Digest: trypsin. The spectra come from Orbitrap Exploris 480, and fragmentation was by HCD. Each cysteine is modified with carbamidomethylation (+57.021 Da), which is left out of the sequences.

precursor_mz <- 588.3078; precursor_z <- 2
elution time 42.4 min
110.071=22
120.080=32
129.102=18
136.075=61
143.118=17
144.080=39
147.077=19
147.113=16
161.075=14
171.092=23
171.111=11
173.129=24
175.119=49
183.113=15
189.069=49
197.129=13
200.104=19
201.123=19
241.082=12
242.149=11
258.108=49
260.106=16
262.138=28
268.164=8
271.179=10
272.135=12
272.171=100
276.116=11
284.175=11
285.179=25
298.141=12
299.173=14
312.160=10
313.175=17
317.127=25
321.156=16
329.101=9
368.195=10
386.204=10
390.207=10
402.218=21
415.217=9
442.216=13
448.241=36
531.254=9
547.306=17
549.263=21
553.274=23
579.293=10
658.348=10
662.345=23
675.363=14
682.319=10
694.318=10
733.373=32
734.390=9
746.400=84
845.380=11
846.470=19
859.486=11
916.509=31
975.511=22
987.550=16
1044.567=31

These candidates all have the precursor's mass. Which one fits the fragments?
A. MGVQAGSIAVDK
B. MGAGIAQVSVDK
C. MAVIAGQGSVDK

B, that is, MGAGIAQVSVDK.

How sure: 0.99
Explained peaks:
* 746.400 = y7
* 189.069 = b2
* 448.241 = y4
* 916.509 = y9
* 1044.567 = y11
* 262.138 = y2
* 317.127 = b4
* 129.102 = y1-H2O
* 547.306 = y5
* 147.113 = y1
* 260.106 = b3
* 987.550 = y10
* 161.075 = a2
* 675.363 = y6
* 299.173 = int. AQV
* 242.149 = int. AGI
* 859.486 = y8
* 386.204 = int. AQVS